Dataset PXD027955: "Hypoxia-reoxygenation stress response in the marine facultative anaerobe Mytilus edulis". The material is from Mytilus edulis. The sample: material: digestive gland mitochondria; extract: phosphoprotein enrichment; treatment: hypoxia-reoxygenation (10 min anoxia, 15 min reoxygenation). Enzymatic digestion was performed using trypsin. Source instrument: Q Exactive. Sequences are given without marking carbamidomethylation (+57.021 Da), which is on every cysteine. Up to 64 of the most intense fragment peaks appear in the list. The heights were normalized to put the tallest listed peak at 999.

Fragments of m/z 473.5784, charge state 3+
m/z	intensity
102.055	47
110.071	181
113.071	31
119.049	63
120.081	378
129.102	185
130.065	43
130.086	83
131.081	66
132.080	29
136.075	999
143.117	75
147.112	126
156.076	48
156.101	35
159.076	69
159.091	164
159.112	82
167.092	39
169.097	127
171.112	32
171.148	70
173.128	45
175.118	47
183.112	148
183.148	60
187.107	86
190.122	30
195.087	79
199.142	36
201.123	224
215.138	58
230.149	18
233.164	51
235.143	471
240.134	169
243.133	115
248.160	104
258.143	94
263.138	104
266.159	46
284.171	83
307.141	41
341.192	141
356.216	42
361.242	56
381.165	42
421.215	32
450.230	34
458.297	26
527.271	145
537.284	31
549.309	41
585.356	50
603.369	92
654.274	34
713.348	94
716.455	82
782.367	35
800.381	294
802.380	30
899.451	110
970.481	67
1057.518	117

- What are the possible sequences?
  #1 YVVSAVSWWGHK | almost certain, 99%

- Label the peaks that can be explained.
  136.075 = Imm-Y, 235.143 = a2, 800.381 = y6, 129.102 = y1-H2O, 110.071 = Imm-H, 240.134 = int. VSA-H2O, 159.091 = Imm-W, 527.271 = y4, 341.192 = y3, 169.097 = int. VS-H2O, 147.112 = y1, 1057.518 = y9, 899.451 = y7, 263.138 = b2, 258.143 = int. VSA, 713.348 = y5, 187.107 = int. VS, 284.171 = y2, 130.086 = y1-NH3, 159.112 = int. VS-CO, 195.087 = int. GH, 143.117 = int. AV-CO, 171.148 = int. VV-CO, 159.076 = int. SA, 970.481 = y8, 131.081 = int. SA-CO, 266.159 = y2-H2O, 381.165 = int. WGH, 167.092 = int. GH-CO, 199.142 = int. VV, 782.367 = y6-H2O, 450.230 = y7²⁺, 171.112 = int. AV

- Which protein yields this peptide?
  Eukaryotic translation initiation factor 3 subunit B (MEDL_25390, A0A8S3RQG0), residues 554 to 565 (other genes whose proteins hold it: 1).